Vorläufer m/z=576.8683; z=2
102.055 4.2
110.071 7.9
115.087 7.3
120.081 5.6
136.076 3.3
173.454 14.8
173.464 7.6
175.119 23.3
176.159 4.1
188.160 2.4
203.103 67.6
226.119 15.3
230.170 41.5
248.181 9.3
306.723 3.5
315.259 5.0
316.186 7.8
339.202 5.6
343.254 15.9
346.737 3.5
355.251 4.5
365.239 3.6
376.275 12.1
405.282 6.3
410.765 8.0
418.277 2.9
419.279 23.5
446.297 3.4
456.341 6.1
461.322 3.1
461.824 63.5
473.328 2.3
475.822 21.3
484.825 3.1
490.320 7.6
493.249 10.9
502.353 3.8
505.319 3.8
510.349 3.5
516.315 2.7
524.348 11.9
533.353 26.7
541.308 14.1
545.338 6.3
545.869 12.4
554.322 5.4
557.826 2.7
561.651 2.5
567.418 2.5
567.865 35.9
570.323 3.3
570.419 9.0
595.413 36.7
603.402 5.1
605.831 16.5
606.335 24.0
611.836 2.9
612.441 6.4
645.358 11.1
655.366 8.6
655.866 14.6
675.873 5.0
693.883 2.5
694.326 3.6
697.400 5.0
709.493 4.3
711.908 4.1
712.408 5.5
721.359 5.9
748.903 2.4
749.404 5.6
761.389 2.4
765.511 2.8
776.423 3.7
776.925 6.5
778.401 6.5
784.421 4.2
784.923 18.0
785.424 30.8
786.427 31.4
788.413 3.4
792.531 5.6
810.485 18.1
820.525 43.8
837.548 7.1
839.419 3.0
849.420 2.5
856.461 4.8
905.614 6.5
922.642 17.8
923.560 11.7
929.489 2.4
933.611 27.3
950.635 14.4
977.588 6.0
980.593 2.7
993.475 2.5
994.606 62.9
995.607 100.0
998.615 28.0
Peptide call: [TMT6plex]-LLRPQLPS
Certainty: confident
Also possible: n/a
Modifications: a TMT 6/10/11-plex tag on the N-terminus
Error: -0.8 ppm
Matched intensity: 36%
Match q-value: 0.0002
Protein match: Intermembrane lipid transfer protein VPS13C (VPS13C, Q709C8)
Residues whose order the peaks leave open: none
Fragment assignments: 203.10 (y2) | 316.19 (y3) | 697.40 (y6) | 810.49 (y7) | 343.25 (b1) | 456.34 (b2) | 612.44 (b3) | 709.49 (b4) | 355.25 (b4^2) | 837.55 (b5) | 419.28 (b5^2) | 950.64 (b6) | 475.82 (b6^2) | 524.35 (b7^2) | 595.41 (b3-17) | 346.74 (b4-17^2) | 820.53 (b5-17) | 410.77 (b5-17^2) | 933.61 (b6-17) | 315.26 (a1) | 922.64 (a6) | 567.87 (precursor-18^2) | 339.20 (internal PQL) | 230.17 (tag ion)

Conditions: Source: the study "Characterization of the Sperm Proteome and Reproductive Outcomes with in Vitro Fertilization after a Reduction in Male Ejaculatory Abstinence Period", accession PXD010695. Derived from Homo sapiens. Sample conditions: material: sperm from semen; clinical group: normal. The proteins had been digested by trypsin. Spectra were acquired by HCD fragmentation; the instrument was Orbitrap Fusion.